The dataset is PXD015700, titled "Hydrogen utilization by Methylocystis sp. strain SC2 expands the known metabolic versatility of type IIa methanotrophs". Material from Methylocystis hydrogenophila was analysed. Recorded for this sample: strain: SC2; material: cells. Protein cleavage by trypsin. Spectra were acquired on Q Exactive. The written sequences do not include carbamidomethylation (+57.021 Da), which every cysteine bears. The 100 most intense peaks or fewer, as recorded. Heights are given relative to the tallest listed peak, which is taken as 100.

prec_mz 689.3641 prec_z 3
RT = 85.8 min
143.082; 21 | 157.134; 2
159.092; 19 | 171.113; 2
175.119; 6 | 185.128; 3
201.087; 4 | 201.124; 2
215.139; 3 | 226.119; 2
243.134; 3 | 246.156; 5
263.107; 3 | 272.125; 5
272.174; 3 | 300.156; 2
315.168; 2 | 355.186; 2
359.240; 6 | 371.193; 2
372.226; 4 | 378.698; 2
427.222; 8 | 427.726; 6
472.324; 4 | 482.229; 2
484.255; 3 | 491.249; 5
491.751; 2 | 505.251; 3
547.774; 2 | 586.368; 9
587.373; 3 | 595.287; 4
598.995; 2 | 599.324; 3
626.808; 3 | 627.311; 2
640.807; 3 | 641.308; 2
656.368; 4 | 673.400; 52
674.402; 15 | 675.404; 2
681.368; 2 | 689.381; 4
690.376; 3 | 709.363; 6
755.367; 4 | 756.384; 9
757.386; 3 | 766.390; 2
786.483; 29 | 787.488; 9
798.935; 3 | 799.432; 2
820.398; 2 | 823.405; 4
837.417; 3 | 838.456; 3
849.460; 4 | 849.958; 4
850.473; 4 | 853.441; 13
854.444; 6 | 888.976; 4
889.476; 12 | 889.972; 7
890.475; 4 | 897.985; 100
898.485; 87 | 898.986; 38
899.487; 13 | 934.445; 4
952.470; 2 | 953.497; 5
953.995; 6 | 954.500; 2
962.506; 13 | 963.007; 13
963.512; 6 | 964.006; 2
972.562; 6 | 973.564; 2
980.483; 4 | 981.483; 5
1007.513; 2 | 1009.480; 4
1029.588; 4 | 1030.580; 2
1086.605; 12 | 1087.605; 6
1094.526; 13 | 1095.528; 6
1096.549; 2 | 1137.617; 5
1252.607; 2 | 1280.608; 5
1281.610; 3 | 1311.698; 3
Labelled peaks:
- b2, 143.082
- int(LA-CO), 157.134
- imm. W, 159.092
- y1, 175.119
- int(LA), 185.128
- int(AE), 201.087
- int(LS), 201.124
- int(PQ), 226.119
- y2, 246.156
- b3, 272.125
- int(LSN), 315.168
- y3, 359.240
- y4, 472.324
- b9-NH3++, 482.229
- int(EPTR), 484.255
- y5, 586.368
- y5 isotope, 587.373
- y16+++, 598.995
- y11-NH3++, 599.324
- b12++, 640.807
- b12++ isotope, 641.308
- y12++, 656.368
- y6, 673.400
- y6 isotope, 674.402
- y6 2nd isotope, 675.404
- int(PTREPQ), 709.363
- b7, 755.367
- y7, 786.483
- y7 isotope, 787.488
- y14++, 798.935
- y14++ isotope, 799.432
- y15++, 849.460
- y15++ isotope, 849.958
- y16-H2O++, 888.976
- y16-NH3++, 889.476
- y16-NH3++ isotope, 889.972
- y16-NH3++ 2nd isotope, 890.475
- y16++, 897.985
- y16++ isotope, 898.485
- y16++ 2nd isotope, 898.986
- y16++ 3rd isotope, 899.487
- y17-H2O++, 953.497
- y17-H2O++ isotope, 953.995
- y17-H2O++ 2nd isotope, 954.500
- y17++, 962.506
- y17++ isotope, 963.007
- y17++ 2nd isotope, 963.512
- y17++ 3rd isotope, 964.006
- y8, 972.562
- y8 isotope, 973.564
- b9, 980.483
- y9, 1029.588
- y10, 1086.605
- y10 isotope, 1087.605
- b11, 1094.526
- b11 isotope, 1095.528
- a12, 1252.607
- b12, 1280.608
- b12 isotope, 1281.610
Sequence: AAEPTREPQGGWLSNLLAR - high, 99%
Molecular formula: C90H144N28O28
Intensity explained: 80%
Protein match: Apolipoprotein acyltransferase (EHO51_09130, A0A3G8M4M2)
Protein positions: 1834-1852